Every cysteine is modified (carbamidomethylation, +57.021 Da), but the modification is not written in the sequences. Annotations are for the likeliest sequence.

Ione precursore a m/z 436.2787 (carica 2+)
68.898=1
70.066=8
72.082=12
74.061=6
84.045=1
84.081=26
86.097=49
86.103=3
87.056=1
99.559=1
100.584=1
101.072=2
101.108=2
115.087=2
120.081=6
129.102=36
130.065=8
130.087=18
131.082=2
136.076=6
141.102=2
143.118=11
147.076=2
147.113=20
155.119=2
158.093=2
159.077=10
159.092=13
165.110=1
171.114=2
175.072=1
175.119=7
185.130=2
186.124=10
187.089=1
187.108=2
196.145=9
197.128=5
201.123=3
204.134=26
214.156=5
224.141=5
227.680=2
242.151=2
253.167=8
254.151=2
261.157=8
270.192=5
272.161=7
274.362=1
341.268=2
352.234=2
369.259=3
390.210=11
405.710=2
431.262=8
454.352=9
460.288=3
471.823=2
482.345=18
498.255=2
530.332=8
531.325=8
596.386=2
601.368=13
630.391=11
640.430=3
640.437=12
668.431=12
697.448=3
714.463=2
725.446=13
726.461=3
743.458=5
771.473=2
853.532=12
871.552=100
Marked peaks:
- 147.113: y1
- 204.134: y2
- 390.210: y3
- 270.192: b2
- 369.259: b3
- 482.345: b4
- 668.431: b5
- 725.446: b6
- 129.102: y1-H2O
- 130.087: y1-NH3
- 186.124: y2-H2O
- 187.108: y2-NH3
- 253.167: b2-NH3
- 352.234: b3-NH3
- 341.268: a3
- 454.352: a4
- 640.430: a5
- 697.448: a6
- 871.552: precursor
- 72.082: immonium V
- 84.081: immonium K-NH3
- 86.097: immonium L/I
- 101.108: immonium K
- 159.092: immonium W
Candidate: IRVIWGK
Match confidence: very strong
Molecular formula: C42H70N12O8
Precursor error: -1.3 ppm
Intensity explained: 63%
Measured neutral mass: 870.543 Da
Residues the ladder does not order: I1-R2

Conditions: This sample is of Verticillium dahliae JR2 origin. Experimental condition: strain: JR2; material: mycelium; medium: simulated xylem medium; time: 2 days; extract: GFP pull-down eluate. Digestion: trypsin. MS instrument: Q Exactive HF. The peak lists were processed by MaxQuant, which moves fragments of known charge to their 1+ m/z.